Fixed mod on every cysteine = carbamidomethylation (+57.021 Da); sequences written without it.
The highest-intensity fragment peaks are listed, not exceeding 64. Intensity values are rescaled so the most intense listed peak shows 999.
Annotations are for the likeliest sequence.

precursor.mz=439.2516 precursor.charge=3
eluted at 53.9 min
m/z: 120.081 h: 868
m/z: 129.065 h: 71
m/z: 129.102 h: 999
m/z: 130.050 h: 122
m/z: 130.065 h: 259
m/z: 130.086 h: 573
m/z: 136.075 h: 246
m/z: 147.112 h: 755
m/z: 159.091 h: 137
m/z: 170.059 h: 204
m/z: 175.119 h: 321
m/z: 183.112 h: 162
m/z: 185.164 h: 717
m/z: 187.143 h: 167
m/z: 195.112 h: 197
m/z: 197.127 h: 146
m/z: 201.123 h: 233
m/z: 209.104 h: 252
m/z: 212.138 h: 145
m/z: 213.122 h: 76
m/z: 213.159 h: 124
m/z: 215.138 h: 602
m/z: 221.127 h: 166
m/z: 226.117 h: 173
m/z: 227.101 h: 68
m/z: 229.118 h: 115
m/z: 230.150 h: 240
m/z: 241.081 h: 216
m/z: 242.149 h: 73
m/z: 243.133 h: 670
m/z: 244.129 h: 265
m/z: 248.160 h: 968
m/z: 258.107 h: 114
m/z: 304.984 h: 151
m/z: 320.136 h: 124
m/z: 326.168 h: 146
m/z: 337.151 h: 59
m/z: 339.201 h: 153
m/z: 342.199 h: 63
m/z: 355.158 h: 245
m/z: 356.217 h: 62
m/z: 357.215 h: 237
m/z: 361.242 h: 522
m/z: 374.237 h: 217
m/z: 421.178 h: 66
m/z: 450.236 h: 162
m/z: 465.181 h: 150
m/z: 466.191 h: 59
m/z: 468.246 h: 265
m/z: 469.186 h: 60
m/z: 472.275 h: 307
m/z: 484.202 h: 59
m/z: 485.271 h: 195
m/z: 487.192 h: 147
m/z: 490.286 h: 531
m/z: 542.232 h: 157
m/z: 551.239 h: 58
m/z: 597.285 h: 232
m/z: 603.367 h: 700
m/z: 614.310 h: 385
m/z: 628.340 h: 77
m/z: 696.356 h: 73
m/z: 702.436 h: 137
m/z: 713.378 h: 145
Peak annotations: y1-H2O = 129.102; y1-NH3 = 130.086; y1 = 147.112; int VI-CO = 185.164; int LT-CO = 187.143; int LT-H2O = 197.127; int DL-CO = 201.123; int VI = 213.159; int LT = 215.138; b2-H2O = 226.117; b2-NH3 = 227.101; int DL = 229.118; y2-H2O = 230.150; int LQ = 242.149; int IE = 243.133; b2 = 244.129; y2 = 248.160; int QE = 258.107; b3-H2O = 339.201; int EVI = 342.199; int IEL = 356.217; b3 = 357.215; y3 = 361.242; b4-NH3 = 468.246; y4-H2O = 472.275; b4 = 485.271; y4 = 490.286; b5-NH3 = 597.285; y5 = 603.367; b5 = 614.310; b6-NH3 = 696.356; y6 = 702.436; b6 = 713.378
Hits:
- KDLQEVIELTK: 99%
PTMs: none; Precursor error: -4.9 ppm; Share of listed intensity explained: 67%; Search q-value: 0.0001; Protein match: Survival of motor neuron-related-splicing factor 30 (Smndc1, Q8BGT7); Species: Mus musculus; Order taken from the database: K1-D2

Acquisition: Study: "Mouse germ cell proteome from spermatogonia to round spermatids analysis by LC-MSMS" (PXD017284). The sample analysed here came from Mus musculus. The sample: material: male germ cells; fraction: fraction 2. Protease: trypsin. Note that the data were acquired on Q Exactive HF with HCD fragmentation.